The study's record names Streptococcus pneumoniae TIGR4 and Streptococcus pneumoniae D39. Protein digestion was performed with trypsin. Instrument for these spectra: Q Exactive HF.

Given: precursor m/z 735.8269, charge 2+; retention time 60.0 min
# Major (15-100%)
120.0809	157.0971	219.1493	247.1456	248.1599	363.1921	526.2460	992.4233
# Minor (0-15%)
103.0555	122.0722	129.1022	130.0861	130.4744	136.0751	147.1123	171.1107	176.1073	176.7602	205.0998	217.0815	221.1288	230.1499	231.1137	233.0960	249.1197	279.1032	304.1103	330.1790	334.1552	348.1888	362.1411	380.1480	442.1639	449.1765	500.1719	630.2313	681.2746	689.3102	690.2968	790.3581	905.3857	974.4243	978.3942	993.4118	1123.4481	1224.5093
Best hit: VFTMSDTYYDTK (confidence 0.99)
Mods: none | Formula: C66H95N13O23S | Theoretical neutral mass: 1469.6384 Da | Precursor mass error: +0.5 ppm | Bonds covered: 10 of 11 | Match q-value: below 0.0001 | Source protein: Amino acid ABC transporter, amino acid-binding protein/permease protein (SPD_1098, A0A0H2ZPN9) | Residues: 100-111 | Precursor neutral mass: 1469.639 Da
Fragment assignments: 120.08 [imm. F], 219.15 [a2], 248.16 [y2], 247.15 [b2], 992.42 [y8], 526.25 [y4], 363.19 [y3], 790.36 [y6], 136.08 [imm. Y], 348.19 [b3], 129.10 [y1-H2O], 205.10 [internal-TM-CO], 689.31 [y5], 1123.45 [y9], 330.18 [b3-H2O], 905.39 [y7], 1224.51 [y10], 147.11 [y1], 130.09 [y1-NH3], 230.15 [y2-H2O], 304.11 [internal-SDT], 974.42 [y8-H2O], 233.10 [internal-TM], 217.08 [internal-DT]